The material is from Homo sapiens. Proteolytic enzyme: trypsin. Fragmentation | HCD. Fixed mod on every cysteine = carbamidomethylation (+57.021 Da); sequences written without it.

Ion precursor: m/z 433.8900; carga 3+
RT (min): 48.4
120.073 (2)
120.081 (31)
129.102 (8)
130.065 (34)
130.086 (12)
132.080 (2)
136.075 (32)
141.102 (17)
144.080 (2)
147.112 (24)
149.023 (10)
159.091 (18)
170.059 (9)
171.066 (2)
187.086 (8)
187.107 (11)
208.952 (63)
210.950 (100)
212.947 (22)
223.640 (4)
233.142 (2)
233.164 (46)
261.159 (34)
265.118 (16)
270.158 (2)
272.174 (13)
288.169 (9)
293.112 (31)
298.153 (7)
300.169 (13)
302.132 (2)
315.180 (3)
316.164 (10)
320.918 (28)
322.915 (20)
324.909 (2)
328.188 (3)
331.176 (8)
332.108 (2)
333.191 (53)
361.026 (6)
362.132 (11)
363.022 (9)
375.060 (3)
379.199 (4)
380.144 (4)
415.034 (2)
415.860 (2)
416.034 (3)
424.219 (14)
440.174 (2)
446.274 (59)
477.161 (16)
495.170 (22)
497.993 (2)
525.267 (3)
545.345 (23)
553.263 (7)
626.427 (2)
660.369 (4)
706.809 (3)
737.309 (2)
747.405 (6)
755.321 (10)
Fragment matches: 147.112: y1 +K, 333.191: y2 +W, 446.274: y3 +L, 223.640: y3²⁺, 545.345: y4 +V, 660.369: y5 +D, 747.405: y6 +S, 261.159: b2 +FI, 424.219: b3 +Y, 553.263: b4 +E, 755.321: b6 +SD, 129.102: y1-H2O, 130.086: y1-NH3, 315.180: y2-H2O, 316.164: y2-NH3, 737.309: b6-H2O, 233.164: a2, 525.267: a4, 265.118: int. YE-CO, 272.174: int. LW-CO, 293.112: int. YE, 300.169: int. LW, 302.132: int. SDV, 328.188: int. DVL, 332.108: int. ESD, 362.132: int. YES-H2O, 380.144: int. YES, 495.170: int. YESD, 120.081: immonium F, 136.075: immonium Y, 159.091: immonium W
Proposed peptides: {"FIYESDVLWK": "99%"}
Theoretical neutral mass: 1298.6547 Da | Mass error: -5.0 ppm | Cleavages seen: 8 of 9 | Protein match: Nicotinamide/nicotinic acid mononucleotide adenylyltransferase 1 (NMNAT1, Q9HAN9)